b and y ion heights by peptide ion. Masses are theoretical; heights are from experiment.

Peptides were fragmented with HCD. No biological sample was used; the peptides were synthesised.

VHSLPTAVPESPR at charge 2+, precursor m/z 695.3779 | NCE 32
1153.621;44 "y11"
1066.589;15 "y10"
953.505;100 "y9"
856.452;5 "y8"
805.457;2 "b8"
755.405;3 "y7"
706.388;2 "b7"
684.367;5 "y6"
645.844;8 "y12++"
585.299;19 "y5"
477.256;2 "y9++"
437.251;7 "b4"
359.204;6 "y3"
324.167;41 "b3"
272.172;3 "y2"
237.135;69 "b2"
175.119;1 "y1"

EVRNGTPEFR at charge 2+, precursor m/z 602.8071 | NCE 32
1030.495;12 "b9"
883.427;72 "b8"
820.395;22 "y7"
754.384;6 "b7"
706.352;13 "y6"
657.331;18 "b6"
649.330;5 "y5"
548.283;23 "y4"
538.286;89 "y9++"
499.262;3 "b4"
488.752;8 "y8++"
385.219;10 "b3"
322.187;100 "y2"
175.119;40 "y1"

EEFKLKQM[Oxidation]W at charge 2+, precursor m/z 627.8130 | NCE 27
1050.529;13 "b8"
996.534;45 "y7"
903.493;17 "b7"
849.465;50 "y6"
775.435;14 "b6"
721.370;92 "y5"
647.340;23 "b5"
608.286;57 "y4"
563.292;28 "y8++"
534.256;10 "b4"
525.768;50 "b8++"
498.770;100 "y7++"
480.191;20 "y3"
425.236;12 "y6++"
406.161;10 "b3"
352.133;30 "y2"
259.092;61 "b2"
205.097;45 "y1"

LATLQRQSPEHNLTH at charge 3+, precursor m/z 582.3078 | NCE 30
1124.606;5 "b10"
934.438;3 "y8"
898.510;9 "b8"
847.406;15 "y7"
816.416;54 "y14++"
811.478;2 "b7"
795.423;16 "b14++"
780.898;100 "y13++"
744.900;13 "b13++"
730.374;30 "y12++"
688.357;14 "b12++"
673.832;17 "y11++"
631.336;7 "b11++"
621.310;13 "y5"
609.802;5 "y10++"
562.807;2 "b10++"
484.251;9 "y4"
467.723;1 "y8++"
449.759;4 "b8++"
424.206;13 "y7++"
406.243;2 "b7++"
370.208;5 "y3"
311.159;10 "y5++"
286.176;13 "b3"
257.124;16 "y2"
185.128;38 "b2"
156.077;59 "y1"

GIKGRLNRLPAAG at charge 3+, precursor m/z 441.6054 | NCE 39
811.478;7 "y8"
739.457;1 "b7"
698.394;4 "y7"
633.394;2 "y12++"
588.870;7 "b11++"
584.352;2 "y6"
576.852;100 "y11++"
553.351;4 "b10++"
512.804;35 "y10++"
504.825;3 "b9++"
484.293;3 "y9++"
448.283;11 "b8++"
428.250;2 "y5"
315.166;11 "y4"
218.114;2 "y3"
171.113;4 "b2"
147.076;12 "y2"

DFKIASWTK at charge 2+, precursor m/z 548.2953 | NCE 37
848.430;3 "b7"
833.488;31 "y7"
705.393;100 "y6"
662.351;6 "b6"
592.309;90 "y5"
575.319;10 "b5"
521.272;38 "y4"
504.282;26 "b4"
490.782;8 "y8++"
434.240;28 "y3"
417.248;26 "y7++"
391.198;10 "b3"
263.103;8 "b2"
248.160;75 "y2"
147.113;47 "y1"

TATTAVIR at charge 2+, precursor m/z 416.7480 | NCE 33
731.441;15 "y7"
660.404;100 "y6"
559.356;53 "y5"
458.309;58 "y4"
387.271;21 "y3"
288.203;10 "y2"
274.140;7 "b3"
175.119;57 "y1"
173.092;46 "b2"

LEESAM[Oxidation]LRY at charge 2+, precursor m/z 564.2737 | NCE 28
1014.456;21 "y8"
946.466;2 "b8"
885.413;100 "y7"
756.371;43 "y6"
669.339;17 "y5"
598.302;13 "y4"
530.246;2 "b5"
507.732;4 "y8++"
473.737;5 "b8++"
459.209;3 "b4"
451.266;11 "y3"
443.210;4 "y7++"
378.689;3 "y6++"
372.177;11 "b3"
338.182;10 "y2"
335.173;2 "y5++"
243.134;84 "b2"
182.081;8 "y1"

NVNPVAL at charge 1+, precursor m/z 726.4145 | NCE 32
595.320;7 "b6"
524.283;12 "b5"
513.303;13 "y5"
425.214;31 "b4"
399.260;100 "y4"
328.162;54 "b3"
302.207;6 "y3"
214.119;85 "b2"
203.139;9 "y2"

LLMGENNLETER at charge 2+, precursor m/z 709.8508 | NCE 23
1305.610;2 "y11"
1244.583;1 "b11"
1192.526;48 "y10"
1061.486;50 "y9"
1014.492;2 "b9"
1004.464;8 "y8"
885.450;3 "b8"
875.422;17 "y7"
772.366;1 "b7"
761.379;6 "y6"
658.323;3 "b6"
653.309;19 "y11++"
647.336;5 "y5"
596.767;100 "y10++"
544.280;4 "b5"
534.252;12 "y4"
531.247;2 "y9++"
415.237;2 "b4"
405.209;11 "y3"
358.216;6 "b3"
304.162;3 "y2"
227.175;42 "b2"
175.119;5 "y1"

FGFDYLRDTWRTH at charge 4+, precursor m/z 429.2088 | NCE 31
815.379;2 "y6"
755.365;1 "y11++"
700.353;3 "y5"
681.831;100 "y10++"
624.318;39 "y9++"
599.305;3 "y4"
542.786;12 "y8++"
522.920;2 "y12+++"
503.913;5 "y11+++"
486.244;5 "y7++"
454.890;3 "y10+++"
416.548;4 "y9+++"
413.226;3 "y3"
350.680;5 "y5++"
300.156;4 "y4++"
257.124;3 "y2"
205.097;11 "b2"
156.077;12 "y1"

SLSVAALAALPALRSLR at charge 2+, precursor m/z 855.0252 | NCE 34
1534.932;16 "b16"
1322.827;31 "y13"
1251.790;47 "y12"
1180.752;43 "y11"
1067.668;60 "y10"
996.631;24 "y9"
925.594;15 "y8"
812.510;74 "y7"
784.456;14 "b9"
754.967;35 "y15++"
711.451;18 "y14++"
661.917;18 "y13++"
626.398;18 "y12++"
590.880;15 "y11++"
534.338;15 "y10++"
529.298;30 "b6"
458.261;21 "b5"
375.235;15 "y3"
288.155;72 "b3"
201.123;50 "b2"
175.119;100 "y1"